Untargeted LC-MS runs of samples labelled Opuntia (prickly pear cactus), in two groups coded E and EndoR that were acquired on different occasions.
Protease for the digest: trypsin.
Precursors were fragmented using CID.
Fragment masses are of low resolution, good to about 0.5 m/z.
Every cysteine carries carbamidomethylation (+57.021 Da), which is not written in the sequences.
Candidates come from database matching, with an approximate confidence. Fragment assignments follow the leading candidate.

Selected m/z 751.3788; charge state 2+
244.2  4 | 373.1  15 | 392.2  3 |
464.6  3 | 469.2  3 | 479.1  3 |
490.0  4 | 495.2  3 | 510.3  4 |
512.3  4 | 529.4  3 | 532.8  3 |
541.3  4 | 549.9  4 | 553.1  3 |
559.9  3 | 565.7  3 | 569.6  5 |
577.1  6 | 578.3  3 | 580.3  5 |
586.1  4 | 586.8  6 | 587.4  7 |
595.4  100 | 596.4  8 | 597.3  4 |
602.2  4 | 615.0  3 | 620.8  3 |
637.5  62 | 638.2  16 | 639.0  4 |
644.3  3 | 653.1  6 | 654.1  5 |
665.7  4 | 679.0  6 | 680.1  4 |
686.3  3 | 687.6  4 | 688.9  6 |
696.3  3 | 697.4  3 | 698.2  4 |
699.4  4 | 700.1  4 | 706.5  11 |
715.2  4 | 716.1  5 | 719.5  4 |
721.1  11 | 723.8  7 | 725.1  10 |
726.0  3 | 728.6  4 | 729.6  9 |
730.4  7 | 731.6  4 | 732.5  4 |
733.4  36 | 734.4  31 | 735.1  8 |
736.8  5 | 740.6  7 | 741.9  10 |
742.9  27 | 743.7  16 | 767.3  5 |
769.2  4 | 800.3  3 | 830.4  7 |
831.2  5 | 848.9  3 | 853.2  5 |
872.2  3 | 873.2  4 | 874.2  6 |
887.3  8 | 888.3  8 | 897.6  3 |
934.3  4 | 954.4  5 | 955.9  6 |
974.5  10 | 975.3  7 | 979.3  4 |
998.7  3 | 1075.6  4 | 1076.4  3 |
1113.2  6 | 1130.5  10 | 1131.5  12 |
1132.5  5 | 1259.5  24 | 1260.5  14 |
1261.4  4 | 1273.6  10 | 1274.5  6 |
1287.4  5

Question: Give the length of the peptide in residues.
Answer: 15 residues.

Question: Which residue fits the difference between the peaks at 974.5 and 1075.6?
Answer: It works out to 101.1, which fits threonine (T) (residue mass 101.0).

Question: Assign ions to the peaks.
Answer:
- y13++, 637.5
- y7, 733.4
- y10, 974.5
- y13, 1273.6
- y9, 887.3
- y8, 830.4
- y10 isotope, 975.3
- y13 isotope, 1274.5
- b5-H2O, 510.3
- y11, 1075.6
- a7, 644.3
- y11 isotope, 1076.4

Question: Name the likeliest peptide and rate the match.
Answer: NNPTTSGPGVSTLEK (near certain, 99%)

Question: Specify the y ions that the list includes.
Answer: y7, y8, y9, y10, y11 and y13.